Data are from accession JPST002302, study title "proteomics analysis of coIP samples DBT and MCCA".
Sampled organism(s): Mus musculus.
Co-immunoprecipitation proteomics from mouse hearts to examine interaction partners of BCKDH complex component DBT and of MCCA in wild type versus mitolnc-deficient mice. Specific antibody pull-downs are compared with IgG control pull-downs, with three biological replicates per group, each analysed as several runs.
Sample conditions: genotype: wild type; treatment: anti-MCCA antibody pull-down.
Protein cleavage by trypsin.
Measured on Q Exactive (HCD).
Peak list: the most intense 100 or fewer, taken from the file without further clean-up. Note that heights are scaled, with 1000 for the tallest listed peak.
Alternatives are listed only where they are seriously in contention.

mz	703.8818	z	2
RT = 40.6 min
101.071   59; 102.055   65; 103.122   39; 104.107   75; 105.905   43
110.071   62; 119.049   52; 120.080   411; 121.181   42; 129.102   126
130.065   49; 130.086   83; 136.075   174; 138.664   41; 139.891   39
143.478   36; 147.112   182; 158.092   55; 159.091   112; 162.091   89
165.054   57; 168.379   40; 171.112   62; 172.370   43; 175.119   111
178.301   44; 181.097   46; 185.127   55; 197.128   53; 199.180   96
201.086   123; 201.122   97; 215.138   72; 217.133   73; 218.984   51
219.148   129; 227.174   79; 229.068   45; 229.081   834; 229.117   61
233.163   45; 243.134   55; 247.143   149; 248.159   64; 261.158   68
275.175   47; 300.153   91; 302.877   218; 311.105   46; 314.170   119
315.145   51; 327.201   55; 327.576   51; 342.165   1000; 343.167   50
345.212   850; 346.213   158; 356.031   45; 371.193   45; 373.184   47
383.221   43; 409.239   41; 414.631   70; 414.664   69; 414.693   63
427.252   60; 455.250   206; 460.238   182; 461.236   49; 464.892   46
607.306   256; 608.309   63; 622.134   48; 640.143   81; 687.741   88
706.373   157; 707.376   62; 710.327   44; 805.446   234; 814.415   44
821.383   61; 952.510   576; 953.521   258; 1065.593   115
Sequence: (ac)-ADLIFVVFDPTK (confidence 85%) / another sequence or form (confidence 15%)
Molecular formula: C68H103N13O19; Mass error: -0.2 ppm; Matched intensity: 69%; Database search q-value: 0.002; Protein: Sarcalumenin (Srl, Q7TQ48); Species: Mus musculus; Precursor neutral mass: 1405.749 Da; Residues whose order the peaks leave open: A1-D2
Ions assigned:
  342.165 b3
  345.212 y3
  229.081 b2
  952.510 y8
  120.080 imm F
  953.521 y8 iso1
  607.306 y5
  805.446 y7
  455.250 b4
  147.112 y1
  460.238 y4
  346.213 int FVV
  706.373 y6
  247.143 int FV
  219.148 int FV-CO
  129.102 y1-H2O
  201.086 a2
  314.170 a3
  1065.593 y9
  201.122 int DL-CO
  199.180 int LI-CO
  130.086 y1-NH3
  227.174 int LI
  261.158 int IF
  248.159 y2
  608.309 y5 iso1
  707.376 y6 iso1
  229.117 int DL
  427.252 a4
  327.201 y3-H2O
  343.167 b3 iso1
  461.236 int VVFD
  233.163 int IF-CO